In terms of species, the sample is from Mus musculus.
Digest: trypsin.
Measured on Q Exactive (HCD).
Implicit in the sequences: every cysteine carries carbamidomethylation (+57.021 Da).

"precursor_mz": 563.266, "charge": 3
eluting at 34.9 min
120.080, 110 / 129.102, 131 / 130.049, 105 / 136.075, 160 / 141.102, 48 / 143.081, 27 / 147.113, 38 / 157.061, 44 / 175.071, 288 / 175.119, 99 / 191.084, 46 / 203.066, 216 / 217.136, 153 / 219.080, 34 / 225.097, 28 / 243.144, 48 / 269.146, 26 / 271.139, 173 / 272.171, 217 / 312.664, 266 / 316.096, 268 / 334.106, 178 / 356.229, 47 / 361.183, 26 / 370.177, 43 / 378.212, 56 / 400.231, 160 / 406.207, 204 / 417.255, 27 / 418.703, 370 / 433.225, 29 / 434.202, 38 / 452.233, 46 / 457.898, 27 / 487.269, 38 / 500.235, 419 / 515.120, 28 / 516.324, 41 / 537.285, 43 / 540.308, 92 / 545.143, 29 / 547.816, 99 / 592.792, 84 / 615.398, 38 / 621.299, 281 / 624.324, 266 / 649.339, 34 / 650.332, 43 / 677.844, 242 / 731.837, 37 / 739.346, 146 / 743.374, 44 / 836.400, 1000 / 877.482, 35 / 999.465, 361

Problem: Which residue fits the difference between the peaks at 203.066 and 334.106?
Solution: A residue mass of 131.040, that of methionine (M), matches the observed gap of 131.040.

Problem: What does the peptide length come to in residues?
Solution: The peptide is 13 residues long.

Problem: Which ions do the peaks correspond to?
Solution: 175.119 -> y(1), 272.171 -> y(2), 400.231 -> y(3), 537.285 -> y(4), 269.146 -> y(4)++, 624.324 -> y(5), 312.664 -> y(5)++, 739.346 -> y(6), 370.177 -> y(6)++, 836.400 -> y(7), 418.703 -> y(7)++, 999.465 -> y(8), 500.235 -> y(8)++, 621.299 -> y(9)++, 677.844 -> y(10)++, 452.233 -> y(10)+++, 743.374 -> y(11)++, 203.066 -> b(2), 334.106 -> b(3), 316.096 -> b(3)-H2O, 175.071 -> a(2), 191.084 -> SM-CO internal, 219.080 -> SM internal, 225.097 -> SH internal, 356.229 -> LK[GG] internal, 378.212 -> K[GG]Y-CO internal, 406.207 -> K[GG]Y internal, 487.269 -> MLK[GG] internal, 650.332 -> MLK[GG]Y internal, 136.075 -> Y immonium

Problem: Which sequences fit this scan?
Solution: DSMLK[GG]YPDSHQPR
Estimated probability: 0.99
Runners-up: nothing close